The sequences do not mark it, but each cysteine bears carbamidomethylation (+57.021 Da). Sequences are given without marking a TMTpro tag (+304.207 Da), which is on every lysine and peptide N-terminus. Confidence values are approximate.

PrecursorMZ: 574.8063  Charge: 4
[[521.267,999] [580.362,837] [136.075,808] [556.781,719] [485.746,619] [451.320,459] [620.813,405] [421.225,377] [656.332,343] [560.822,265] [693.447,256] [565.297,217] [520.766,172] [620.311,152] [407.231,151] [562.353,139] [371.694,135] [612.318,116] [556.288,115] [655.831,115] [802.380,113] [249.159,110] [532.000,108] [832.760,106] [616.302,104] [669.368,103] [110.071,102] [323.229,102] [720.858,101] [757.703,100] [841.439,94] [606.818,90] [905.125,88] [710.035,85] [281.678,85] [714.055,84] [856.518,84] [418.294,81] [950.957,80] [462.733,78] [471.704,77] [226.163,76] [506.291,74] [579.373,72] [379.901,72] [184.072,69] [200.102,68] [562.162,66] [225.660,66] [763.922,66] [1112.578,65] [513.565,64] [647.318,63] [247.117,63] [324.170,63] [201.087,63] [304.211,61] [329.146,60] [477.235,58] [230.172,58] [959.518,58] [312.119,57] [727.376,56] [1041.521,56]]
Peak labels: y1 +K (451.320), y1^2 (226.163), y2 +E (580.362), y3 +I (693.447), y4 +Y (856.518), b4^2 (371.694), b5 +V (841.439), b5^2 (421.225), b6^2 +E (485.746), b7 +A (1041.521), b7^2 (521.267), b8 +A (1112.578), b8^2 (556.781), b9^2 +Q (620.813), b10^2 +A (656.332), b11^2 +E (720.858), b12^2 +Y (802.380), y2-18 (562.353), y2-18^2 (281.678), b6-17^2 (477.235), b10-18^2 (647.318), internal AQ (200.102), internal EA (201.087), internal QAE (329.146), imm. H (110.071), imm. Y (136.075)
Plausible peptides:
1. GHENVEAAQAEYIEK [confident]
Explained intensity: 66%
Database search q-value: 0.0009
Protein's organism: Homo sapiens
Stretches of unproven order: G1-N4

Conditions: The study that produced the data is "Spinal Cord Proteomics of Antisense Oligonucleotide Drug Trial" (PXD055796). Sample from Homo sapiens. Proteins were subjected to digestion with trypsin. The mass spectrometer used was Orbitrap Astral, with HCD as the fragmentation method.